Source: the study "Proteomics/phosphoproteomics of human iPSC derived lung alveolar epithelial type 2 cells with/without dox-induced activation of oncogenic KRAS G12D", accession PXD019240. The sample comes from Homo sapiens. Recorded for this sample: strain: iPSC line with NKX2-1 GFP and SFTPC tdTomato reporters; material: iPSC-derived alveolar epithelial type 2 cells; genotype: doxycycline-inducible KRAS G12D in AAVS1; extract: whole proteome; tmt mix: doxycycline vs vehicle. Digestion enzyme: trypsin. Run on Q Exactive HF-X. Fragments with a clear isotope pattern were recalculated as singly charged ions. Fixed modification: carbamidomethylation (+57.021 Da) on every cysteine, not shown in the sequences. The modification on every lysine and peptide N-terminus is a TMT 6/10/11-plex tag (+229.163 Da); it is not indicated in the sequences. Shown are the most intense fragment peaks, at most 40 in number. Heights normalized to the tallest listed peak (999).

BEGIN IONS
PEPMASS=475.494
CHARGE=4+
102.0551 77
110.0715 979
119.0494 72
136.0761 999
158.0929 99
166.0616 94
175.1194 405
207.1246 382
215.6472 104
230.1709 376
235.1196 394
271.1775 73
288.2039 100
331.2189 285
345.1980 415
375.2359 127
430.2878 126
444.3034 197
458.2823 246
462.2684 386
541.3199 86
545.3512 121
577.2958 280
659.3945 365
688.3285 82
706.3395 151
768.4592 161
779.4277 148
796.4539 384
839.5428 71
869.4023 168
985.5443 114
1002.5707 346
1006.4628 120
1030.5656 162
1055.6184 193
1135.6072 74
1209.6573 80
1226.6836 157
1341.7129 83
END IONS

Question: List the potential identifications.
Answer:
* TLTNHPHYEDSSLR 0.99

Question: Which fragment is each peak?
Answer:
136.0761: Imm-Y
110.0715: Imm-H
175.1194: y1
235.1196: int(HP)
462.2684: y4
796.4539: b5
207.1246: int(HP-CO)
230.1709: cleaved tag
659.3945: b4
1002.5707: a7
331.2189: b1
577.2958: y5
444.3034: b2
869.4023: y7
1030.5656: b7
768.4592: a5
706.3395: y6
779.4277: b5-NH3
375.2359: y3
545.3512: b3
1006.4628: y8
288.2039: y2
158.0929: y1-NH3
688.3285: y6-H2O
102.0551: Imm-E
271.1775: y2-NH3

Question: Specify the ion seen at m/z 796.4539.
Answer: m/z 796.4539 represents b5, namely the first 5 residues (TLTNH), charge 1+.